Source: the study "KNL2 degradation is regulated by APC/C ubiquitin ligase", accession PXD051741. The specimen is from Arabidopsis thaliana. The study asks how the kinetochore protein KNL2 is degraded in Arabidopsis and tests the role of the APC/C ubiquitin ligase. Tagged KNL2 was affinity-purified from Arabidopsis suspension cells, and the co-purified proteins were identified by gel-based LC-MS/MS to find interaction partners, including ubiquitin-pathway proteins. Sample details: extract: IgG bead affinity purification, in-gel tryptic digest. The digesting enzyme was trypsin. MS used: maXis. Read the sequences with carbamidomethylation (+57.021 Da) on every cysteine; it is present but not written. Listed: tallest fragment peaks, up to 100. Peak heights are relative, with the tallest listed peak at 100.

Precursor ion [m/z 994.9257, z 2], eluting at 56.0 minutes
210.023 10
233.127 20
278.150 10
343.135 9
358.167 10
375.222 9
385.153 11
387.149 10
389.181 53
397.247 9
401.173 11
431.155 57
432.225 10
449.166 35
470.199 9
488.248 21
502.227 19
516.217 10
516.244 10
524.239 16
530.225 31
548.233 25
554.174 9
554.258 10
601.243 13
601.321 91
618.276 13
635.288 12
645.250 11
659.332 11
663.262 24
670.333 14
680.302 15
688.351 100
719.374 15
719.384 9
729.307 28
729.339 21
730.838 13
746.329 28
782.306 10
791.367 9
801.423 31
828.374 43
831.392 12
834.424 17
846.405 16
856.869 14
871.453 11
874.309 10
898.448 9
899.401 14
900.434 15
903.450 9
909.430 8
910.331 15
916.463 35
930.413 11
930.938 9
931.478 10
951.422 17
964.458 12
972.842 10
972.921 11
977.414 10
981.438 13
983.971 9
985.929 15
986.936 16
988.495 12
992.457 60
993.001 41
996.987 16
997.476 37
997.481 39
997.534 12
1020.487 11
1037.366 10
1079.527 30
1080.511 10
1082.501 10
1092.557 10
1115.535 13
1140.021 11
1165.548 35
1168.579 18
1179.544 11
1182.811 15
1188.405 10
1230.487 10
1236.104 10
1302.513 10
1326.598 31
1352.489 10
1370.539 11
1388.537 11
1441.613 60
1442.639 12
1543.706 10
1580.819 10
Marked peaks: 375.222 y(3)+ +DLK | 601.321 y(5)+ +PE | 688.351 y(6)+ +S | 801.423 y(7)+ +L | 916.463 y(8)+ +D | 1079.527 y(9)+ +Y | 1326.598 y(11)+ +CS | 1441.613 y(12)+ +D | 828.374 y(14)++ +DV | 856.869 y(15)++ +G | 930.413 y(16)++ +F | 449.166 b(4)+ | 548.233 b(5)+ +V | 663.262 b(6)+ +D | 910.331 b(8)+ +CS | 1188.405 b(10)+ +YD | 1388.537 b(12)+ +LS | 670.333 y(6)-H2O+ | 898.448 y(8)-H2O+ | 431.155 b(4)-H2O+ | 530.225 b(5)-H2O+ | 645.250 b(6)-H2O+ | 1370.539 b(12)-H2O+ | 985.929 prec-H2O++ | 387.149 GDVD internal
Top candidate: EFGDVDCSYDLSPEDLK, probability 0.99
Mods: only the fixed ones | Formula: C85H125N19O34S | Calculated mass: 1987.8357 Da | Precursor mass error: +0.6 ppm | Share of listed intensity explained: 40% | Bond coverage: 12 of 16 | Protein: D-3-phosphoglycerate dehydrogenase 2, chloroplastic (PGDH2, O04130) | Protein's organism: Arabidopsis thaliana | Measured neutral mass: 1987.837 Da | Order not shown by the fragments: C7-S8, P13-E14, D15-K17